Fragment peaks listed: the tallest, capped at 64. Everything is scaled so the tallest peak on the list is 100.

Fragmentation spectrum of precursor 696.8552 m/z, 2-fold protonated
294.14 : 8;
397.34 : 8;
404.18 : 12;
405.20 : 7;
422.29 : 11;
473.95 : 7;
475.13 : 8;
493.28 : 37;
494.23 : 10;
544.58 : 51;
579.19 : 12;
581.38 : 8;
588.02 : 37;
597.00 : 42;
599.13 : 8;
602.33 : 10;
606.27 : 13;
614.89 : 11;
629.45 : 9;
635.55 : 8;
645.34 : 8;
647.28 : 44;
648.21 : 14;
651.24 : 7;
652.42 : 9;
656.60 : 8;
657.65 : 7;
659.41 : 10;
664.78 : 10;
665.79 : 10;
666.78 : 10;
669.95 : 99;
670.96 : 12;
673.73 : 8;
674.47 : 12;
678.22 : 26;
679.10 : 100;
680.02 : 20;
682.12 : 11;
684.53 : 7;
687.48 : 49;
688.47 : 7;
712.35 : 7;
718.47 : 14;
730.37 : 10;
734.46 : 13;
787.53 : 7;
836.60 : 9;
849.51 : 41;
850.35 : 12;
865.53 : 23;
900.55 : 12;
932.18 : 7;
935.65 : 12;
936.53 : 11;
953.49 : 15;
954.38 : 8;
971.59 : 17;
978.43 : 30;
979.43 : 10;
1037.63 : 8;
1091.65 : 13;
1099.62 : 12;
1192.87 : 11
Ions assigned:
y2+ 294.14
b4-H2O+ 397.34
y3-H2O+ 404.18
y3+ 422.29
y4+ 493.28
y4+ M+1 494.23
y10-H2O++ 588.02
y10++ 597.00
y5+ 606.27
y11++ 647.28
b6+ 659.41
p-H2O++ 687.48
y6+ 734.46
b7+ 787.53
y7+ 849.51
y7+ M+1 850.35
b8+ 900.55
b9-H2O+ 953.49
b9-H2O+ M+1 954.38
b9+ 971.59
y8+ 978.43
y8+ M+1 979.43
y9+ 1091.65
b10+ 1099.62
Proposed peptide: VTTLEDQLAQM(+15.99)K
Confidence in the match: 99%
Modifications: oxidation on M11
Formula: C58H101N15O22S
Mass error: -0.6 ppm
Bond coverage: 10 of 11
Neutral mass: 1391.696 Da
Order not shown by the fragments: M11-K12

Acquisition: The peptides result from digestion with trypsin. Acquisition details: instrument LTQ Orbitrap Velos, fragmentation CID. Fragment m/z values are accurate only to about 0.5.